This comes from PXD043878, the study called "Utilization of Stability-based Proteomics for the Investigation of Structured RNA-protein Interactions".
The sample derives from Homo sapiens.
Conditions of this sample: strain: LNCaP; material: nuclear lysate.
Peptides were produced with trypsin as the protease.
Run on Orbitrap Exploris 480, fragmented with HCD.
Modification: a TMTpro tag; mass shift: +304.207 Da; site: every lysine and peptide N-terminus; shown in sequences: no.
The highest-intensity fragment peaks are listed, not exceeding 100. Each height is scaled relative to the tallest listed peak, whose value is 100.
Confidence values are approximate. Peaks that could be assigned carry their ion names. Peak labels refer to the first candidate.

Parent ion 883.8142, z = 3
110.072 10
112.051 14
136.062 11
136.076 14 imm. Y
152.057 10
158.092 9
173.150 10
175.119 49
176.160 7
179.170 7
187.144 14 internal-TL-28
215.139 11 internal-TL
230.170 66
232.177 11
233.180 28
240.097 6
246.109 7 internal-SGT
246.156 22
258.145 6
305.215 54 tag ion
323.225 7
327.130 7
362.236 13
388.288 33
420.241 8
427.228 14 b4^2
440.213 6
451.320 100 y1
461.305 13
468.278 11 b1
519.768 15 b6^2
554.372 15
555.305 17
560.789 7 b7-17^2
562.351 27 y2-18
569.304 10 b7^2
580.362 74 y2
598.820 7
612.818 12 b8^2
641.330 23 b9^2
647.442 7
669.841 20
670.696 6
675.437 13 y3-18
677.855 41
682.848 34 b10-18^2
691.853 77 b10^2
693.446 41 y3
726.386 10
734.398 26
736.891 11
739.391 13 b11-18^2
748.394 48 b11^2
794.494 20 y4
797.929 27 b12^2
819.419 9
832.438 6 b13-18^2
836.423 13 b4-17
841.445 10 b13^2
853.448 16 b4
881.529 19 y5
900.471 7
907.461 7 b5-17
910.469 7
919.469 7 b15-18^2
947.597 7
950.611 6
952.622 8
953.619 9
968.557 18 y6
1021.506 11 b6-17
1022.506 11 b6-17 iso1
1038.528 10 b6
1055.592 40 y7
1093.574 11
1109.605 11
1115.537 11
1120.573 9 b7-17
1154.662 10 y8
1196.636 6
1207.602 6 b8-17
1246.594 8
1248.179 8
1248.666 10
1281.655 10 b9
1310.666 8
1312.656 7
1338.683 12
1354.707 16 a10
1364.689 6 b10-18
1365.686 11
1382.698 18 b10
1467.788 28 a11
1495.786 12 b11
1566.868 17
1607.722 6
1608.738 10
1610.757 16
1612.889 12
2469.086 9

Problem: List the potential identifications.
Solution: {"YNRDANVSGTLVSSSTLEK": "99%"}

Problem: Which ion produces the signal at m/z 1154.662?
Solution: Assignment for m/z 1154.662: y8, i.e. the last 8 residues (VSSSTLEK), charge 1+.